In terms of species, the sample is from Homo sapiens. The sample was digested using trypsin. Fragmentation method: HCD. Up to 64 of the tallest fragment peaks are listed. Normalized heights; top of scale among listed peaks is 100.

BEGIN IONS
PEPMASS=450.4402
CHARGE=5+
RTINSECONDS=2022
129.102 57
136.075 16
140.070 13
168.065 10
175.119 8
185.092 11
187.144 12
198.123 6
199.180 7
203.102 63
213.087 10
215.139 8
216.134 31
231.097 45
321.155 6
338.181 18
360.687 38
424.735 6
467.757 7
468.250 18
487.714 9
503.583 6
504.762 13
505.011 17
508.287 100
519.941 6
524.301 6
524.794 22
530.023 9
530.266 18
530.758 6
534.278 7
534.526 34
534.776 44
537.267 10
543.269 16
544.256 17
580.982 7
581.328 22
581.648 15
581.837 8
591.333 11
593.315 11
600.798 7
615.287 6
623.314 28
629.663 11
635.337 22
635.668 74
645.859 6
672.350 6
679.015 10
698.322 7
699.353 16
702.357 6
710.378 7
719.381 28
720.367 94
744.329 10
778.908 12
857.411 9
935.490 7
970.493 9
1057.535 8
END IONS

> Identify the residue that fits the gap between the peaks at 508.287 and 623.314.
The residue matching the gap of 115.027 is asparagine (N) with deamidation, residue mass 115.027.

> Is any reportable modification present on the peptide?
Yes, namely deamidation on N15.

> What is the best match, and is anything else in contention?
ITEYGKHEELLSKPN(deam)GIYR
Reliability: fairly confident

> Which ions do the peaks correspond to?
508.287  y4
720.367  y6
635.668  y16^3+
203.102  int. TE-CO
231.097  int. TE
360.687  y6^2+
216.134  int. SK
623.314  y5
524.794  y9^2+
338.181  y2
468.250  y8^2+
544.256  b9^2+
136.075  immonium Y
187.144  a2
778.908  y13^2+
185.092  int. PN(deam)-CO
213.087  int. PN(deam)
215.139  b2
175.119  y1
935.490  y8
600.798  b10^2+
710.378  y12^2+
321.155  y2-NH3
424.735  y7^2+
645.859  y11^2+
198.123  int. SK-H2O

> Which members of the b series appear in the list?
b2, b9 and b10.

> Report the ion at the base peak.
What appears at m/z 508.287 is y4, namely the last 4 residues (GIYR), charge 1+.